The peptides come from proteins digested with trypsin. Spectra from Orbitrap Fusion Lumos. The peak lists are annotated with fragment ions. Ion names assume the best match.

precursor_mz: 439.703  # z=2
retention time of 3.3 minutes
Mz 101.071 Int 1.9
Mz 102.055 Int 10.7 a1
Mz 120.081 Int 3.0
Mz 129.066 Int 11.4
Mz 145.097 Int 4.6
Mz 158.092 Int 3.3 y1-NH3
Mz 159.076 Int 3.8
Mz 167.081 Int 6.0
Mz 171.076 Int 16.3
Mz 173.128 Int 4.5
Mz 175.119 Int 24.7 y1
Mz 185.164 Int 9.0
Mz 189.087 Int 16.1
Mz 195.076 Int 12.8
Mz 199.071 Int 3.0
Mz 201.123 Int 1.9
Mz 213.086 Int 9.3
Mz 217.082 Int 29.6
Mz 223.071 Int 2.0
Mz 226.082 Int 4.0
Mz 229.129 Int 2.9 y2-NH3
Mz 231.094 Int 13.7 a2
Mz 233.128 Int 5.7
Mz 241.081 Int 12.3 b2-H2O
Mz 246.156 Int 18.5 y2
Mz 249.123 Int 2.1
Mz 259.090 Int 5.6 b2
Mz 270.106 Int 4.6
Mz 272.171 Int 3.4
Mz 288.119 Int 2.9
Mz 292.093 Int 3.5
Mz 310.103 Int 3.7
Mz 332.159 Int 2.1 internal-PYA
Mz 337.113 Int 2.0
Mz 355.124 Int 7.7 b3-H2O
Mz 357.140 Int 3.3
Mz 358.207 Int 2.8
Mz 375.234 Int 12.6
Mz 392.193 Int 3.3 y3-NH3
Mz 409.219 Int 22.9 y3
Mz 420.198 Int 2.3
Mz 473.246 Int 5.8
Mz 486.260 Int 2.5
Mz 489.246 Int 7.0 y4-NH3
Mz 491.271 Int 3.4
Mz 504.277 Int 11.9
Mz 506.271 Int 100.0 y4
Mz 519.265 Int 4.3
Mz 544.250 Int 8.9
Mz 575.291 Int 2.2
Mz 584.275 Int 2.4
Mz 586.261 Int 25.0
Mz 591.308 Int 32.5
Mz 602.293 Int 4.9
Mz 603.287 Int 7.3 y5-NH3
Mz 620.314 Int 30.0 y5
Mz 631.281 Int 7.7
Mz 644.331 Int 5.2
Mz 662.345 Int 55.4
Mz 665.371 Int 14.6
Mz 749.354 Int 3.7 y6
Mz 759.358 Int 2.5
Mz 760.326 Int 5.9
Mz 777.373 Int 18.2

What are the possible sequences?
EENPYAR [confident, 99%]
Looks chimeric with: TDASESIR/2 at m/z 439.71, with 217.08 -> b2, 288.12 -> b3, 375.23 -> y3, 504.28 -> y4, 591.31 -> y5, 662.35 -> y6, 777.37 -> y7